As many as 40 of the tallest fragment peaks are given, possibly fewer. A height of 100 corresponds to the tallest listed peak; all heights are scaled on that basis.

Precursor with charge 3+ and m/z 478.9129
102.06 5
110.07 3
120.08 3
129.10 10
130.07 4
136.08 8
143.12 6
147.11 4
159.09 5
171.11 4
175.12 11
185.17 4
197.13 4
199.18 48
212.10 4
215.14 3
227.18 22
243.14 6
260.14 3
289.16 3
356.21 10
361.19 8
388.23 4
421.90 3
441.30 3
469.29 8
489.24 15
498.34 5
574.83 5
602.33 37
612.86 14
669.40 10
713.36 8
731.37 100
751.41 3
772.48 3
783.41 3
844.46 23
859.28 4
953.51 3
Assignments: 175.12 (y1), 243.14 (b4-H2O++), 159.09 (imm W), 102.06 (imm E), 388.23 (y4), 289.16 (y3)
Assignment: KM[+15.9949]NLEQWTVGGR (confidence 90%)
Calculated monoisotopic mass: 1433.7085 Da
Mass error: +5.8 ppm
Intensity explained: 8%
Species: Acididesulfobacillus acetoxydans
Precursor neutral mass: 1433.717 Da
Stretches of unproven order: K1-T8
Probably co-isolated: LLELQADR/2 at m/z 479.27, with 227.18 (b2), 361.19 (y3), 489.24 (y4), 602.33 (y5), 731.37 (y6)

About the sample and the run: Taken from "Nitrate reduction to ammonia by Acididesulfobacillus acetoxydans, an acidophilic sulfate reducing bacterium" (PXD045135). Material from Acididesulfobacillus acetoxydans was analysed. Experimental condition: strain: DSM 29876; material: cells; medium: anoxic basal medium with glycerol and yeast extract; time: mid-exponential phase; treatment: nitrate as electron acceptor (20 mM nitrate). Digestion: trypsin. The peptide ions were fragmented by HCD; the mass spectrometer was Orbitrap Exploris 480.